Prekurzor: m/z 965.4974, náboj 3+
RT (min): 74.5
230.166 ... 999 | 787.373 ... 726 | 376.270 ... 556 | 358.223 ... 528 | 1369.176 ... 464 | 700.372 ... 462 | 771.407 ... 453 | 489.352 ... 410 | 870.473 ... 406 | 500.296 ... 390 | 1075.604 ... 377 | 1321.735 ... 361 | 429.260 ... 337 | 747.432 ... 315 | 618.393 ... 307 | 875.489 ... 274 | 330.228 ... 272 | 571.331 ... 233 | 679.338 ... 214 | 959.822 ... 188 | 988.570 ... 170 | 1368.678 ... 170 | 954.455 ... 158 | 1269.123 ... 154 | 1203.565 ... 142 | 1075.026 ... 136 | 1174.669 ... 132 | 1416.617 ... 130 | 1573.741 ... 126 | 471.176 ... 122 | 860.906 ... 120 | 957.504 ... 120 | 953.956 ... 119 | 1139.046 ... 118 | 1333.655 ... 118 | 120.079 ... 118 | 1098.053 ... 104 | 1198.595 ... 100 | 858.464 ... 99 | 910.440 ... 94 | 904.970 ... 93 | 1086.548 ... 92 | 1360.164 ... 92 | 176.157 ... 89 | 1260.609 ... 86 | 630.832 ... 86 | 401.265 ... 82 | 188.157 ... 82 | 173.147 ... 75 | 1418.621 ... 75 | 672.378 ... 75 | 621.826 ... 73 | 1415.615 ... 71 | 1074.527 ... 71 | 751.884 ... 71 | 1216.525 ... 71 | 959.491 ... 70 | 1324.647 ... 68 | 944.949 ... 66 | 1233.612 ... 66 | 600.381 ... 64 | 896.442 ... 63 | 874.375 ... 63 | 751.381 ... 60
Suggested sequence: [TMT6plex]-QAAAEAVSERDTDFVSLQEELK[TMT6plex], probability 99%
Modified residues: a TMT 6/10/11-plex tag on the N-terminus and a TMT 6/10/11-plex tag on K22
Formula: C119[13C]8H206N30[15N]2O44
Calculated monoisotopic mass: 2893.5075 Da
Bond coverage: 20 of 21
Protein match: Sarcolemmal membrane-associated protein (Slmap, Q3URD3)
Protein positions: 606-627
Species: Mus musculus
Measured neutral mass: 2893.470 Da
Order not shown by the fragments: T12-D13
Explained peaks: 376.270: y1+ | 489.352: y2+ | 618.393: y3+ | 747.432: y4+ | 875.489: y5+ | 988.570: y6+ | 1075.604: y7+ | 1174.669: y8+ | 1321.735: y9+ | 904.970: y13++ | 1098.053: y17++ | 1233.612: y20++ | 1269.123: y21++ | 358.223: b1+ | 429.260: b2+ | 500.296: b3+ | 571.331: b4+ | 700.372: b5+ | 771.407: b6+ | 870.473: b7+ | 957.504: b8+ | 1086.548: b9+ | 621.826: b10++ | 679.338: b11++ | 1573.741: b13+ | 787.373: b13++ | 860.906: b14++ | 910.440: b15++ | 953.956: b16++ | 1074.527: b18++ | 1139.046: b19++ | 1203.565: b20++ | 600.381: y3-H2O+ | 858.464: y5-NH3+ | 1260.609: y21-NH3++ | 944.949: b16-H2O++ | 330.228: a1+ | 401.265: a2+ | 672.378: a5+ | 959.491: precursor-H2O+++ | 959.822: precursor-NH3+++ | 120.079: imm. F | 230.166: intact tag | 954.455: b16++ iso1 | 1075.026: b18++ iso1

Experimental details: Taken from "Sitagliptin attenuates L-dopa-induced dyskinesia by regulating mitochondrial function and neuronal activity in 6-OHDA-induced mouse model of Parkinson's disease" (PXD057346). Species: Mus musculus. Experimental condition: run type: fraction series; material: striatum; mixed conditions: vehicle + L-dopa and sitagliptin + L-dopa; fraction: fraction 05. Cleavage enzyme: trypsin. MS instrument: Orbitrap Exploris 240 | fragmentation: HCD.